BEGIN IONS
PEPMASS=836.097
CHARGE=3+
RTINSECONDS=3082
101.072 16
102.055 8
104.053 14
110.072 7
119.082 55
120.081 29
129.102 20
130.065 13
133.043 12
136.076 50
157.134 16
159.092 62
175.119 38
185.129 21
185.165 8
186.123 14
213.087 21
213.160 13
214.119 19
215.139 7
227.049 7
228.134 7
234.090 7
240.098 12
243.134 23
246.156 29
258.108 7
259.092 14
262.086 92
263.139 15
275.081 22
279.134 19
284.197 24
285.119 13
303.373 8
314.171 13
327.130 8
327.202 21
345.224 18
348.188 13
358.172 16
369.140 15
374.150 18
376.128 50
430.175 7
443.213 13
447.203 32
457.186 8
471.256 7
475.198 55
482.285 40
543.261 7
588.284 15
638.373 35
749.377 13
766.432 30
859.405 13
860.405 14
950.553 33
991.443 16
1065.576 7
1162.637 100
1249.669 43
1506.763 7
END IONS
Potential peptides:
#1 TC[Carbamidomethyl]NVLVALEEQSPDIAQGVHVAR (confidence 99%)
PTMs: carbamidomethylation on C2
Chemical formula: C106H176N32O36S
Calculated mass: 2505.2646 Da
Share of listed intensity explained: 69%
Bonds covered: 15 of 22
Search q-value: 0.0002
Residues whose order the peaks leave open: T1-C2, V6-E9, E10-Q11, I15-A16, G18-V19
Ions assigned: 101.072 [imm Q] | 102.055 [imm E] | 110.072 [imm H] | 133.043 [imm C(cam)] | 157.134 [int AL-CO] | 175.119 [y1+] | 185.129 [int AL] | 185.165 [int VL-CO] | 186.123 [int NV-CO] | 213.087 [int PD] | 213.160 [int VL] | 214.119 [int NV] | 215.139 [int LE-CO] | 234.090 [a2+] | 240.098 [int EQ-H2O] | 243.134 [int LE] | 246.156 [y2+] | 258.108 [int EQ] | 259.092 [int EE] | 262.086 [b2+] | 275.081 [int C[Carbamidomethyl]N] | 284.197 [int LVA] | 314.171 [int ALE] | 327.202 [int NVL] | 345.224 [y3+] | 374.150 [int C[Carbamidomethyl]NV] | 376.128 [b3+] | 443.213 [int ALEE] | 447.203 [a4+] | 457.186 [b4-H2O+] | 475.198 [b4+] | 482.285 [y4+] | 588.284 [b5+] | 638.373 [y6+] | 766.432 [y7+] | 950.553 [y9+] | 1065.576 [y10+] | 1162.637 [y11+] | 1249.669 [y12+] | 1506.763 [y14+]

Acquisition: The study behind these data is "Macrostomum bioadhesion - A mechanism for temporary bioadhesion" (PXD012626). Sample source (organism): Macrostomum lignano. Sample details: strain: DV1; material: tail tissue; extract: deglycosylated. The proteins had been digested by trypsin. For these measurements the instrument was Q Exactive and fragmentation was done by HCD.